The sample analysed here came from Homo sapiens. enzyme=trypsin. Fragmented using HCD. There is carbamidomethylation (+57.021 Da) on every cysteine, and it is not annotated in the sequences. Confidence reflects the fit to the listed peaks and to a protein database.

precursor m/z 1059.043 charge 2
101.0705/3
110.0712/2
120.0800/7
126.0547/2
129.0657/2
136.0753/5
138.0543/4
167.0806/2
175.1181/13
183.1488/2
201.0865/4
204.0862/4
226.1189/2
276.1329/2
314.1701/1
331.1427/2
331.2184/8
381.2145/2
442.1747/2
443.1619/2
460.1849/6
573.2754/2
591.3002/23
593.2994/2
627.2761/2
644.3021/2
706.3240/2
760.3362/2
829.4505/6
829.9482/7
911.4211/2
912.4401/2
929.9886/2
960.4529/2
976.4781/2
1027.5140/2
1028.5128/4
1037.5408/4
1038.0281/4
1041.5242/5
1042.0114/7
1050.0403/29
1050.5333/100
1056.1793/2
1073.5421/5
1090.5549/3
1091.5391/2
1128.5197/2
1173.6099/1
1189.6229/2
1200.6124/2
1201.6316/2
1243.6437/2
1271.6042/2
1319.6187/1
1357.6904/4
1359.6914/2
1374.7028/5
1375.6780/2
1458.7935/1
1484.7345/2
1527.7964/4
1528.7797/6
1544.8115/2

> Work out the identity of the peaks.
175.1181 y1 +R
331.2184 y2 +R
591.3002 y4 +ME
706.3240 y5 +D
1090.5549 y9
1189.6229 y10 +V
1374.7028 y12 +NA
1544.8115 y14 +AV
829.4505 y15^2+ +I
331.1427 b3 +QMA
460.1849 b4 +E
573.2754 b5 +I
644.3021 b6 +A
1027.5140 b10
760.3362 y6-17
960.4529 y8-17
1073.5421 y9-17
1243.6437 y11-17
1357.6904 y12-17
1527.7964 y14-17
442.1747 b4-18
443.1619 b4-17
627.2761 b6-17
911.4211 b9-17
101.0705 a1
1050.0403 parent-18^2+
1050.5333 parent-17^2+
201.0865 int AE
314.1701 int AEI
829.9482 y15^2+ M+1

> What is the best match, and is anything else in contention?
QMAEIAVNAVLTVADMERR
Assignment confidence: firm

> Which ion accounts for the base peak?
The peak at m/z 1050.5333 belongs to parent-17^2+, i.e. the whole peptide after loss of ammonia.

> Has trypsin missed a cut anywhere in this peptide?
1: after R18.